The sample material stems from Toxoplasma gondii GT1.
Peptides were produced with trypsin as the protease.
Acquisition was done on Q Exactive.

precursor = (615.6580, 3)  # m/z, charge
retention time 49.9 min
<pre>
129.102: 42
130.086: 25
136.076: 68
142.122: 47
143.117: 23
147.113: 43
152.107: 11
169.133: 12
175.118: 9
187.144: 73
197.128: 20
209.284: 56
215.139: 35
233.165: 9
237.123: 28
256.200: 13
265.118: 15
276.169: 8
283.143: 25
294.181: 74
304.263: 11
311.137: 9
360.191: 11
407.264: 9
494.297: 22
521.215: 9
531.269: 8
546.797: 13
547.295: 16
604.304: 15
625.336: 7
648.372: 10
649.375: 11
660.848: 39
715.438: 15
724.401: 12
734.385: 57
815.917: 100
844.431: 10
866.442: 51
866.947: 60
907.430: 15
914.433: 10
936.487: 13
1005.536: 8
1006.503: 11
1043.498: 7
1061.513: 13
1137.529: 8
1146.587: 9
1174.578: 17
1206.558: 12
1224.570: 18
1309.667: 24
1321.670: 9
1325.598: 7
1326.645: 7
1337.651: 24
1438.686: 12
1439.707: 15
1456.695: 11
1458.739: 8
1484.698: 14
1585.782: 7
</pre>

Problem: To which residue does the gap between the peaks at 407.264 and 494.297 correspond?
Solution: The step is 87.033; serine (S) has residue mass 87.032 and matches it.

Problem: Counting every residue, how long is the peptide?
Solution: It contains 15 residues.

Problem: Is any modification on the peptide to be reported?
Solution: None to report.

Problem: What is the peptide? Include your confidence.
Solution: ITYFLDRPDVMSLFK
Confidence: 99%

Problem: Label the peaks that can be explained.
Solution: y1 147.113, y2 294.181, y3 407.264, y4 494.297, y5 625.336, y6 724.401, y8 936.487, y9 2+ 546.797, y10 2+ 604.304, y11 2+ 660.848, y12 2+ 734.385, y13 2+ 815.917, y14 2+ 866.442, b2 215.139, y1-H2O 129.102, y1-NH3 130.086, y2-H2O 276.169, b2-H2O 197.128, b3-H2O 360.191, a2 187.144, internal TY-CO 237.123, internal TY 265.118, internal YF-CO 283.143, internal YF 311.137, immonium Y 136.076, y9 2+ isotope 547.295, y14 2+ isotope 866.947

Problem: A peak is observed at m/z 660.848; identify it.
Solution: The ion observed at m/z 660.848 is y11 2+. It represents the last 11 residues (LDRPDVMSLFK), charge 2+.

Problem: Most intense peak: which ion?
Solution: m/z 815.917 is y13 2+: the last 13 residues (YFLDRPDVMSLFK), charge 2+.

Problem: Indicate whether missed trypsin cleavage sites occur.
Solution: No missed sites.

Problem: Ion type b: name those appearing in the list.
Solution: b2.